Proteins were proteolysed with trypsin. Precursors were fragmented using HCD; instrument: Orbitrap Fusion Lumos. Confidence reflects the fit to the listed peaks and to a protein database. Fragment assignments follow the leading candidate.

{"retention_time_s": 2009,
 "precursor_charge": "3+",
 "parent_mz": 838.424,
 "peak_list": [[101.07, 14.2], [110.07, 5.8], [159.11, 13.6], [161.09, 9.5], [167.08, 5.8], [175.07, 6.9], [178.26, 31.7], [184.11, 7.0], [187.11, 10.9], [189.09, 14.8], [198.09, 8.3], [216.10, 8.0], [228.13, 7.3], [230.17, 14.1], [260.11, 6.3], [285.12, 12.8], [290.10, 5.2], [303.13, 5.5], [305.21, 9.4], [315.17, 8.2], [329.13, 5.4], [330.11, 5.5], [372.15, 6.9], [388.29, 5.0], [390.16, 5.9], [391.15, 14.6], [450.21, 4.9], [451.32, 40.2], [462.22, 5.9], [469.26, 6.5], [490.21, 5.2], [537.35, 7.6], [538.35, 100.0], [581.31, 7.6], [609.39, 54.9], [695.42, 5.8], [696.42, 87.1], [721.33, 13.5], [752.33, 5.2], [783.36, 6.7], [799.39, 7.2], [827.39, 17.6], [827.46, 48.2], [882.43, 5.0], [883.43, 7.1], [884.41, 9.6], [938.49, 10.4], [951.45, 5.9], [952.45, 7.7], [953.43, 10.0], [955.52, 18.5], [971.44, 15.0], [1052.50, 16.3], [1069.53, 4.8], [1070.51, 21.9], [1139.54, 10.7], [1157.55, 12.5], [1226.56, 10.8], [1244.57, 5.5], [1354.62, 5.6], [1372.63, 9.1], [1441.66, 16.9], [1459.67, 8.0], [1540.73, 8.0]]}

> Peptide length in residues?
22 amino acid residues.

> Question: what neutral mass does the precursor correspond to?
2512.250 Da, where the mass equals 3 times (m/z − 1.00728).

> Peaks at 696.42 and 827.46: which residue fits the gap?
Gap: 131.04 | Match: methionine (M) | Residue mass: 131.04

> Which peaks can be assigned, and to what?
451.32 [y1+]; 538.35 [y2+]; 609.39 [y3+]; 696.42 [y4+]; 827.46 [y5+]; 955.52 [y6+]; 189.09 [b2+]; 391.15 [b4+]; 490.21 [b5+]; 827.39 [b8+]; 884.41 [b9+]; 971.44 [b10+]; 1070.51 [b11+]; 1157.55 [b12+]; 1244.57 [b13+]; 1372.63 [b14+]; 1459.67 [b15+]; 938.49 [y6-NH3+]; 469.26 [y6-H2O++]; 953.43 [b10-H2O+]; 1052.50 [b11-H2O+]; 1139.54 [b12-H2O+]; 1226.56 [b13-H2O+]; 1354.62 [b14-H2O+]; 1441.66 [b15-H2O+]; 721.33 [b15-H2O++]; 1540.73 [b16-H2O+]; 161.09 [a2+]; 462.22 [a5+]; 799.39 [a8+]; 159.11 [VS-CO internal]; 175.07 [SS internal]; 187.11 [VS internal]; 198.09 [SQ-H2O internal]; 216.10 [SQ internal]; 228.13 [VQ internal]; 260.11 [QM internal]; 285.12 [SSQ-H2O internal]; 290.10 [SSD internal]; 303.13 [SSQ internal]; 315.17 [QSV internal]; 390.16 [SSQS internal]; 101.07 [immonium Q]; 110.07 [immonium H]; 305.21 [whole tag]

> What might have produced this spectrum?
#1 TSSDVSLHGSVSSQSVQMSASK[+304.2071] [99%]

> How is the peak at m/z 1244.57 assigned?
For m/z 1244.57, the assignment is b13+: the first 13 residues (TSSDVSLHGSVSS), charge 1+.